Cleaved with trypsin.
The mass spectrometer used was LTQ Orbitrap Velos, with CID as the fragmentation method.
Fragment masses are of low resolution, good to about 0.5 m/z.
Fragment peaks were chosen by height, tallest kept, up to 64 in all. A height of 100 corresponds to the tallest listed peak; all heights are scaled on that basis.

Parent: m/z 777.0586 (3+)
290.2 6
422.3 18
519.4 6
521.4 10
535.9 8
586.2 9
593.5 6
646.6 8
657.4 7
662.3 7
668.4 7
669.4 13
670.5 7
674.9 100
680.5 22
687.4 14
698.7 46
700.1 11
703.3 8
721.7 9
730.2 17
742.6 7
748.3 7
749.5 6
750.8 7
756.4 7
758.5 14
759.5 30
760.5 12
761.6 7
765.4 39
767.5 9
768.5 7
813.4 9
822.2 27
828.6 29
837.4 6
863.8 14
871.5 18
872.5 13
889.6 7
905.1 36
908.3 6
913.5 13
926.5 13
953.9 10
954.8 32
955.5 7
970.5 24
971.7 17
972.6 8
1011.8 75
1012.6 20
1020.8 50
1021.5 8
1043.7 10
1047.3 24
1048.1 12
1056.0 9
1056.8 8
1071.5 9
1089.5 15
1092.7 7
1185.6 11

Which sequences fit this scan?
AFAPQATAITTANTGMNFVFQK
Certainty: 99%

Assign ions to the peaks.
  290.2 b3
  422.3 y3
  521.4 y4
  593.5 y10^2
  668.4 y5
  669.4 b7-18
  670.5 b7-18+i
  680.5 b14^2
  687.4 b7
  700.1 b15-18^2
  730.2 y13^2
  758.5 b8
  765.4 b16-18^2 or y6-17
  822.2 y15^2
  871.5 b9
  905.1 b18^2
  913.5 y7
  954.8 b19^2
  955.5 b10-17
  970.5 y8
  971.7 y8+i
  1011.8 y19-18^2
  1020.8 y19^2
  1056.0 y20^2
  1071.5 y9
  1185.6 y10

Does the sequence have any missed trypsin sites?
Zero missed sites.

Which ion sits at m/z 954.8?
m/z 954.8 is due to b19^2, that is, the first 19 residues (AFAPQATAITTANTGMNFV), charge 2+.

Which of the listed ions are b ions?
b3, b7, b8, b9, b14, b18 and b19.

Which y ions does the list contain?
y3, y4, y5, y7, y8, y9, y10, y13, y15, y19 and y20.